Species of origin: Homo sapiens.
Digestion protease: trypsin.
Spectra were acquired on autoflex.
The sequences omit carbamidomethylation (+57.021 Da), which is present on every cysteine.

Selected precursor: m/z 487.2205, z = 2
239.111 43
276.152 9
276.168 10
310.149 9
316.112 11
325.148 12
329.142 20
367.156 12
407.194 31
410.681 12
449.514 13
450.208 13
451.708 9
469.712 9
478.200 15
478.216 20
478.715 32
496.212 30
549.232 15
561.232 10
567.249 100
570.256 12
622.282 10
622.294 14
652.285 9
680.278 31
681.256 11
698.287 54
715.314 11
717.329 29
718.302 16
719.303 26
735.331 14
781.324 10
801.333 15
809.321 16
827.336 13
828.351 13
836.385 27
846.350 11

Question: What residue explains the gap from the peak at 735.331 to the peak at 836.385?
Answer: The match is threonine (T): gap 101.054, residue mass 101.048.

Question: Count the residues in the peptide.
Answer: It has 8 residues.

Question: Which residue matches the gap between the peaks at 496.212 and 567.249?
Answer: gap=71.037; residue=alanine (A); residue mass=71.037

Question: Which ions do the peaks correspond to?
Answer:
b5: 567.249
b6: 698.287
b2: 239.111
precursor-NH3++: 478.715
b6-H2O: 680.278
y3: 407.194
b4: 496.212
y6-H2O: 717.329
y7: 836.385
internal QEA: 329.142
precursor-H2O++: 478.216
y6-NH3: 718.302
b7-H2O: 809.321
b5-H2O: 549.232
b4-H2O: 478.200
y6: 735.331
b7: 827.336
b6-NH3: 681.256
y2: 276.152

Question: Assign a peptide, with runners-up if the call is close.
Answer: HTQEAMEK
Confidence: 99%

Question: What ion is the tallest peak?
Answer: m/z: 567.249 | Ion: b5 | Description: the first 5 residues (HTQEA), charge 1+

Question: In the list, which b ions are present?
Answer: b2, b4, b5, b6 and b7.

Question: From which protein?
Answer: Proto-oncogene vav (VAV1, P15498), residues 346 to 353.